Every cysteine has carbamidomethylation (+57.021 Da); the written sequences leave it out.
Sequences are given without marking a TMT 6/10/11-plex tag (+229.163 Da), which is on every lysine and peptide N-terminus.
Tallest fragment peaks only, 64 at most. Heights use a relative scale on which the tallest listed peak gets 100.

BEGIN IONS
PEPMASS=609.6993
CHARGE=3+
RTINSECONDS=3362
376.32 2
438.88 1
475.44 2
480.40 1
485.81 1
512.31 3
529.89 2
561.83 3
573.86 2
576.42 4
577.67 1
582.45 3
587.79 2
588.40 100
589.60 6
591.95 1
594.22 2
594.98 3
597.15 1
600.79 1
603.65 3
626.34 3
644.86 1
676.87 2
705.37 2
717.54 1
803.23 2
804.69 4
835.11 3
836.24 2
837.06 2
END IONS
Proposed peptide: KTSTM(ox)VETVK (prob. 0.90)
Modified residues: oxidation on M5; Calculated monoisotopic mass: 1826.0792 Da; Mass error: -1.7 ppm; Share of listed intensity explained: 11%; Backbone bonds with an ion: 4 of 9; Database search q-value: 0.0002; Organism: Paratrimastix pyriformis; Observed mass: 1826.076 Da
Explained peaks: 804.69 = y5, 576.42 = y3, 512.31 = b5²⁺, 626.34 = b7²⁺, 376.32 = y1, 705.37 = y4

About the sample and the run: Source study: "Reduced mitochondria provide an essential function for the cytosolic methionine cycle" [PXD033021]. Sample species: Paratrimastix pyriformis. Experimental condition: material: cells; tmt channels: differential centrifugation subcellular fractions (LOPIT). Proteolysis was carried out with trypsin. Spectra were recorded on Orbitrap Fusion using CID fragmentation. Fragment masses are of low resolution, good to about 0.5 m/z.